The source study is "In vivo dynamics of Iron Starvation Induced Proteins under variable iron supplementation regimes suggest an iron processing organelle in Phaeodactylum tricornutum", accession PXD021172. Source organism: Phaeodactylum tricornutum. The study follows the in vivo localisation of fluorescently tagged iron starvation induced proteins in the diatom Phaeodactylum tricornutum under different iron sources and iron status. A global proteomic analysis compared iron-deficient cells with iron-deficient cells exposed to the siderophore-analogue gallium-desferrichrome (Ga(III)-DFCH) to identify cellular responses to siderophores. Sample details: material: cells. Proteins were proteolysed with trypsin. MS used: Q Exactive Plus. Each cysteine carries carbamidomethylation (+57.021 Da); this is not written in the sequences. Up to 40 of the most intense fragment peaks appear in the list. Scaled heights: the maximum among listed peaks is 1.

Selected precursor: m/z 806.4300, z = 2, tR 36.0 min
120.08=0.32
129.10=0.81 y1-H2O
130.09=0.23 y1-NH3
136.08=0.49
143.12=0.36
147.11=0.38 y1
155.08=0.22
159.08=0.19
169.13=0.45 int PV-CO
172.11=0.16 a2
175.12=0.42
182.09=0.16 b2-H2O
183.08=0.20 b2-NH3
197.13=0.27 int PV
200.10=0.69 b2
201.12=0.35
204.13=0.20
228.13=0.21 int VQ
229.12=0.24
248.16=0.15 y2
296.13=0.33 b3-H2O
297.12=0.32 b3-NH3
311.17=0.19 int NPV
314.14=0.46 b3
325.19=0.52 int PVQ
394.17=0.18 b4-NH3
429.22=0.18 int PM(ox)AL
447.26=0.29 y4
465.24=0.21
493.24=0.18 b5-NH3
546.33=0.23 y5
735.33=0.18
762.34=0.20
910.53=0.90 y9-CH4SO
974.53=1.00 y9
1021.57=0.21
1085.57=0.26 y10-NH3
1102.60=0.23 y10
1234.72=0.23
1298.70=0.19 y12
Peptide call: QANPVQPM(ox)ALVQATK, very strong
Modified residues: oxidation on M8 | Calculated monoisotopic mass: 1610.8450 Da | Backbone bonds with an ion: 8 of 14 | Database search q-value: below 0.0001 | Protein match: ubiquitinyl hydrolase 1 (PTTT1_LOCUS21965, A0A8J9S6J5) | Location: 180-194 | Organism: Phaeodactylum tricornutum | Measured neutral mass: 1610.845 Da | Order not fixed by the main ion series: Q1-A2, P4-V5, P7-L10, Q12-A13